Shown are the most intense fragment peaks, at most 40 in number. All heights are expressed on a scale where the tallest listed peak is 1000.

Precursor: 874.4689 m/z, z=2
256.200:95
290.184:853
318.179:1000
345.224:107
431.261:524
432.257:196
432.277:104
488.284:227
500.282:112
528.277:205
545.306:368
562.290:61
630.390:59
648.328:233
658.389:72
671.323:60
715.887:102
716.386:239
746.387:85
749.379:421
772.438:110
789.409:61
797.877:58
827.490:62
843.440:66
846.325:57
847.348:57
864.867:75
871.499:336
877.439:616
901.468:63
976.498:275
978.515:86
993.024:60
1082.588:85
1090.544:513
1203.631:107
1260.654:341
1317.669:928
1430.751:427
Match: [Carbamidomethyl]-LFIGGLNVQTSESGLR - fairly confident
Formula: C76H126N22O25; Calculated monoisotopic mass: 1746.9264 Da; Mass error: -1.8 ppm; Explained intensity: 84%; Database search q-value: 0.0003
Fragment matches: 290.184 (a(2)+), 318.179 (b(2)+), 345.224 (y(3)+), 431.261 (b(3)+), 432.257 (y(4)+), 488.284 (b(4)+), 545.306 (b(5)+), 630.390 (a(6)+), 648.328 (y(6)+), 658.389 (b(6)+), 715.887 (y(14)++), 749.379 (y(7)+), 772.438 (b(7)+), 789.409 (y(15)++), 871.499 (b(8)+), 877.439 (y(8)+), 976.498 (y(9)+), 1082.588 (b(10)-H2O+), 1090.544 (y(10)+), 1203.631 (y(11)+), 1260.654 (y(12)+), 1317.669 (y(13)+), 1430.751 (y(14)+)

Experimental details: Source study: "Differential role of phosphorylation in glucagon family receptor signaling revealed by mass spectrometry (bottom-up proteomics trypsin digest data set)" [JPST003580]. Species: Homo sapiens. The study asks which C-terminal tail residues of glucagon-family class B1 GPCRs (GCGR, GIPR, GLP-1R) become phosphorylated after agonist stimulation. In this bottom-up dataset, HEK293-derived cells transiently expressing FLAG-tagged GCGR or GIPR were stimulated for 10 min with 1 µM native peptide agonist or DMSO vehicle. In a further GCGR experiment, cells were treated with a biotinylated agonist or antagonist and the receptor was enriched on streptavidin. Receptors were immunoprecipitated or enriched and digested with trypsin for phosphopeptide quantification. Recorded for this sample: strain: FreeStyle 293-F; material: cells; treatment: vehicle (DMSO); time: 10 min. Enzyme used for proteolysis: trypsin.